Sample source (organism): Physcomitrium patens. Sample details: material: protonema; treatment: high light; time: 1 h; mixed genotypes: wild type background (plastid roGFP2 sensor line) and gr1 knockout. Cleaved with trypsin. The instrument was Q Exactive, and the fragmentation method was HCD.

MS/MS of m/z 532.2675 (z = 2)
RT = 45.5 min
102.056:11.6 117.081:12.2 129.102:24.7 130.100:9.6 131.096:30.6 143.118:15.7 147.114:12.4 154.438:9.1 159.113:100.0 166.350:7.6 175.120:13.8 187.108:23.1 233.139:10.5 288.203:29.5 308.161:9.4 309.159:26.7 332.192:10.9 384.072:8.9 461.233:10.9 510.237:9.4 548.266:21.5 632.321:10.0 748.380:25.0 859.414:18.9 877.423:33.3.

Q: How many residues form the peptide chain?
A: Number of residues: 10.

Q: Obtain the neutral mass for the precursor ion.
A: 1062.520 Da, where the mass equals 2 times (m/z − 1.00728).

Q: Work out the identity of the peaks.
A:
ion	m/z
imm(E)	102.056
y1-H2O	129.102
y1	147.114
a2	159.113
b2	187.108
y3	332.192
y4	461.233
y5	548.266
y7	748.380
y8-H2O	859.414
y8	877.423

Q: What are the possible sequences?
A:
  SVESLSEGQK, probability 99%

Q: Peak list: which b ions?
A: b2.